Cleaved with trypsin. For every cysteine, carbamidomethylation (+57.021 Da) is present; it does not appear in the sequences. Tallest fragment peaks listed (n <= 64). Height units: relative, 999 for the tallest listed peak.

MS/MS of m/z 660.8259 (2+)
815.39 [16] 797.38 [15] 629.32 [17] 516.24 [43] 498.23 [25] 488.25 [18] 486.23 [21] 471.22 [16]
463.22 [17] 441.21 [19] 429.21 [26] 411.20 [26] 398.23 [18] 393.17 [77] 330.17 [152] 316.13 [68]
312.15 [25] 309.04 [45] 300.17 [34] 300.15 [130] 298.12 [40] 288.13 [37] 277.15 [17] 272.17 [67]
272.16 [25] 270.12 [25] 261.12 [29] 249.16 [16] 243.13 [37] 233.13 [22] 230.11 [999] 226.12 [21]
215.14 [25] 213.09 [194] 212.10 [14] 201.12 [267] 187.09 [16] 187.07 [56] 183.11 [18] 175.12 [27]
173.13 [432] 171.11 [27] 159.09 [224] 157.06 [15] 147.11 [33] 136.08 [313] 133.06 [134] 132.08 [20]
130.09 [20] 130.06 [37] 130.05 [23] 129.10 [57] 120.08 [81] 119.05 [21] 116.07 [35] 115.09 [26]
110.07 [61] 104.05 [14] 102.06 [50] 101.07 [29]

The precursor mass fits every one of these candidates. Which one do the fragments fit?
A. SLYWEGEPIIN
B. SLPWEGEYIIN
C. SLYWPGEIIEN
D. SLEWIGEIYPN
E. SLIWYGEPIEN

It's D: SLEWIGEIYPN. Count of matched b and y ions: 2 for A, 2 for B, 2 for C, 8 for D and 2 for E.

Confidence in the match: very strong, 99%
Ion assignments: y1 at 133.06 | y2 at 230.11 | y3 at 393.17 | b2 at 201.12 | b3 at 330.17 | b4 at 516.24 | b5 at 629.32 | b7 at 815.39 | y2-H2O at 212.10 | y2-NH3 at 213.09 | y4-H2O at 488.25 | b2-H2O at 183.11 | b3-H2O at 312.15 | b4-H2O at 498.23 | b7-H2O at 797.38 | a2 at 173.13 | internal IG at 171.11 | internal GE at 187.07 | internal LE-CO at 215.14 | internal YP-CO at 233.13 | internal LE at 243.13 | internal IY-CO at 249.16 | internal YP at 261.12 | internal WI-CO at 272.17 | internal IY at 277.15 | internal EW-CO at 288.13 | internal EW-H2O at 298.12 | internal IGE at 300.15 | internal WI at 300.17 | internal EW at 316.13 | internal LEW-H2O at 411.20 | internal LEW at 429.21 | internal GEIY at 463.22 | internal EWIG at 486.23 | immonium E at 102.06 | immonium Y at 136.08 | immonium W at 159.09